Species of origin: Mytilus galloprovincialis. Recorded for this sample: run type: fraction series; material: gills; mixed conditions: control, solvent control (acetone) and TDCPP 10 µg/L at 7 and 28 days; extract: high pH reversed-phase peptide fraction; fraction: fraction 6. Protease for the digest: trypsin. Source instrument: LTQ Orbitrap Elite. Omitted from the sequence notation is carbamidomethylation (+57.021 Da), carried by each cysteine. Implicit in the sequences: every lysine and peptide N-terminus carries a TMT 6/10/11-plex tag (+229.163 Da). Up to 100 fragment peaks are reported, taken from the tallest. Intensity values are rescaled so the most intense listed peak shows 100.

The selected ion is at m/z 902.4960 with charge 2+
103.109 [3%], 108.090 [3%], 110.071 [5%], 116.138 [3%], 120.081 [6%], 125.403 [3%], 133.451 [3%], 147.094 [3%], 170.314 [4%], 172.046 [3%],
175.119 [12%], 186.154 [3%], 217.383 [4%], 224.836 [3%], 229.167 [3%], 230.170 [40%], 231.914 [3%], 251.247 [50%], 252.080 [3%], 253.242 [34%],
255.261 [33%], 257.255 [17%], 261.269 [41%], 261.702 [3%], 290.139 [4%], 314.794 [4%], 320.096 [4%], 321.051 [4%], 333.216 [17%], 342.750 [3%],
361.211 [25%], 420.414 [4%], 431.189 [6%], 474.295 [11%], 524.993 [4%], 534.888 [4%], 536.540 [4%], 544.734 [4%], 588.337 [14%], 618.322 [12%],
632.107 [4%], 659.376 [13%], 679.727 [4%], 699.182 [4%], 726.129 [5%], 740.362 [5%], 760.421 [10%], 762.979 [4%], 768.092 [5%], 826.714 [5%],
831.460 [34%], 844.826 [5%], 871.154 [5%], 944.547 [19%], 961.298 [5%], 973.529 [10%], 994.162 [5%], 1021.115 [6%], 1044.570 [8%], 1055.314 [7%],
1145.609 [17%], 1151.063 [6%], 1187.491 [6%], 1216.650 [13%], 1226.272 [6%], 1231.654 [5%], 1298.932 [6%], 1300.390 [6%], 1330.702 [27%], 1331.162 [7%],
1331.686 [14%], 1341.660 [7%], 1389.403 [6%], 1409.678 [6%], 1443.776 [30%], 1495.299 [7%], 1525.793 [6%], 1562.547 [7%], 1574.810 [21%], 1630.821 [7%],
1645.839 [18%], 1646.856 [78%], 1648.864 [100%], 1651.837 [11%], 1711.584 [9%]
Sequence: MINATALIEGLSGER
Estimated probability: 0.99
Formula: C74[13C]4H135N20[15N]O25S; Calculated mass: 1802.9763 Da; Precursor error: +0.6 ppm; Matched intensity: 32%; Cleavages seen: 9 of 14; From protein: Dynein heavy chain, axonemal (MGAL_10B085544, A0A8B6FT09); Taxon: Mytilus galloprovincialis; Observed mass: 1802.977 Da
Ions assigned: {"y1": 175.119, "cleaved tag": 230.170, "a1": 333.216, "b1": 361.211, "y4-NH3": 431.189, "b2": 474.295, "b3": 588.337, "y6": 618.322, "b4": 659.376, "b5": 760.421, "b6": 831.460, "b7": 944.547, "y9": 973.529, "y10": 1044.570, "y11": 1145.609, "y12": 1216.650, "y13": 1330.702, "y14": 1443.776}